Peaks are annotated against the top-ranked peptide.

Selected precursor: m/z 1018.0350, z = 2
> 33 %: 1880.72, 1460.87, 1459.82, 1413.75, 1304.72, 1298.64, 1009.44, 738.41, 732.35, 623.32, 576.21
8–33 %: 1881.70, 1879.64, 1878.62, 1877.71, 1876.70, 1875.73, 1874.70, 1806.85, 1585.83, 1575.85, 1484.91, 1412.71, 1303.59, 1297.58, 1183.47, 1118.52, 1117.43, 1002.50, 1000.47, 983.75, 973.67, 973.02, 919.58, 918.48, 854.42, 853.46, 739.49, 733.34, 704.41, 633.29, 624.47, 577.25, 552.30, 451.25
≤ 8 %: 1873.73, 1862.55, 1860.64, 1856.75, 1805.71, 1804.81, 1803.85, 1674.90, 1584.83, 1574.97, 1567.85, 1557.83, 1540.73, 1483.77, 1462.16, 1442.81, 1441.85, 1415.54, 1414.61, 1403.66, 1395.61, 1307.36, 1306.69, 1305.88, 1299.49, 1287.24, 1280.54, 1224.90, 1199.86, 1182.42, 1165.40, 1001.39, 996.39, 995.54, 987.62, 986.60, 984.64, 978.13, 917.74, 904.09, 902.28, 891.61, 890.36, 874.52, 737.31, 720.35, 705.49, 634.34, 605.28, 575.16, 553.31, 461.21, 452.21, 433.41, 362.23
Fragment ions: 451.25 y1, 552.30 y2, 623.32 y3, 738.41 y4, 853.46 y5, 1117.43 y7, 1303.59 y8, 1459.82 y10, 362.23 b1, 461.21 b2, 576.21 b3, 633.29 b4, 732.35 b5, 918.48 b6, 1182.42 b8, 1297.58 b9, 1412.71 b10, 1483.77 b11, 1584.83 b12, 720.35 y4-H2O, 1395.61 b10-NH3, 704.41 a5, 1009.44 precursor-H2O++, 452.21 y1 isotope, 553.31 y2 isotope, 577.25 b3 isotope, 624.47 y3 isotope, 634.34 b4 isotope, 733.34 b5 isotope, 739.49 y4 isotope, 854.42 y5 isotope, 919.58 b6 isotope
Suggested sequence: (+304.21)-GVDGVWTYDDATK(+304.21) (99%)
Modifications: a TMTpro tag on the N-terminus and a TMTpro tag on K13; Molecular formula: C79[13C]14H141N17[15N]4O29; Precursor mass error: -0.0 ppm; Share of listed intensity explained: 48%; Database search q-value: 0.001; Organism: Streptococcus sp.; Cleavage: one end was not made by the enzyme

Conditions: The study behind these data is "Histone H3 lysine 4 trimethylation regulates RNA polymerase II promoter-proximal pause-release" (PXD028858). Source organism: Mus musculus. Conditions of this sample: strain: E14 embryonic stem cells, DPY30-mAID; material: cells; extract: immunoprecipitate; mixed conditions: vehicle (DMSO) 0 h and auxin 8 h; anti-RNA polymerase II and IgG control pull-downs. Proteins were cut into peptides with trypsin. Acquired on Orbitrap Fusion Lumos with CID. Fragment m/z values are accurate only to about 0.5.